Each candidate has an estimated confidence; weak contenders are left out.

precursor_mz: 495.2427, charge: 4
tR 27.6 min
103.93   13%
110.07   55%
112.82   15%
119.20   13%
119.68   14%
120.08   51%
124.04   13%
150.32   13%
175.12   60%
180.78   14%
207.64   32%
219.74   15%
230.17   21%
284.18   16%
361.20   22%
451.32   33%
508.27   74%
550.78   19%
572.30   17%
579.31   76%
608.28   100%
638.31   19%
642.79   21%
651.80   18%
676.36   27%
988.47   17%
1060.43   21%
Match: [TMTpro]-HDREEEDSPAFWR, probability 99%
PTMs: a TMTpro tag on the N-terminus
Calculated monoisotopic mass: 1976.9301 Da
Error: +5.8 ppm
Explained intensity: 65%
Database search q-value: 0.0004
Protein: Bis(5'-adenosyl)-triphosphatase (Fhit, O89106)
Measured neutral mass: 1976.942 Da
Explained peaks:
y1 +R	175.12
y2 +W	361.20
y3 +F	508.27
y4 +A	579.31
y5 +P	676.36
b6(2+)	550.78
b7(2+) +D	608.28
b8(2+) +S	651.80
b8-H2O(2+)	642.79
immonium H	110.07
immonium F	120.08

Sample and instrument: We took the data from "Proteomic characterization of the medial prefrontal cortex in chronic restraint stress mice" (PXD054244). The sample was sourced from Mus musculus. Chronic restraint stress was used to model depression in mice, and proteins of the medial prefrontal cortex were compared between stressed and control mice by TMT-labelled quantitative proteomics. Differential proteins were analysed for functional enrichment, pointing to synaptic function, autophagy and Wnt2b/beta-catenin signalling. Conditions of this sample: material: medial prefrontal cortex. enzyme=trypsin. What were the spectra measured on? Orbitrap Fusion Lumos.